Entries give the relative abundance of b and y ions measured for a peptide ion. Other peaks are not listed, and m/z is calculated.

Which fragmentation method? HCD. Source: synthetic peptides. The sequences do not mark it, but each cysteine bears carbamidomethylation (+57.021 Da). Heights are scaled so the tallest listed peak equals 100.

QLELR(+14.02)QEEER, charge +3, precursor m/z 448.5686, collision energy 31
	175.119 | 16 (y1)
	242.150 | 1 (b2)
	304.162 | 28 (y2)
	430.715 | 31 (y6^2)
	433.204 | 10 (y3)
	487.257 | 62 (y7^2)
	551.778 | 100 (y8^2)
	562.247 | 7 (y4)
	585.293 | 3 (b9^2)
	608.320 | 20 (y9^2)
	654.393 | 1 (b5)
	690.305 | 8 (y5)

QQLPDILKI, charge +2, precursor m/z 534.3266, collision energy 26
	132.102 | 6 (y1)
	257.124 | 14 (b2)
	260.197 | 31 (y2)
	349.726 | 32 (y6^2)
	370.208 | 10 (b3)
	373.281 | 12 (y3)
	406.268 | 9 (y7^2)
	468.779 | 8 (b8^2)
	486.365 | 8 (y4)
	582.288 | 2 (b5)
	601.392 | 6 (y5)
	695.372 | 6 (b6)
	698.445 | 100 (y6)
	808.456 | 8 (b7)
	811.529 | 29 (y7)
	939.587 | 2 (y8)

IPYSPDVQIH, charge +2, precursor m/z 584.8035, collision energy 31
	156.077 | 68 (y1)
	211.144 | 29 (b2)
	269.161 | 21 (y2)
	354.687 | 18 (y6^2)
	374.207 | 6 (b3)
	397.219 | 15 (y3)
	398.203 | 5 (y7^2)
	461.239 | 12 (b4)
	496.288 | 18 (y4)
	528.261 | 95 (y9^2)
	611.315 | 8 (y5)
	673.319 | 5 (b6)
	708.367 | 82 (y6)
	795.400 | 100 (y7)
	900.446 | 16 (b8)
	958.463 | 63 (y8)
	1055.516 | 17 (y9)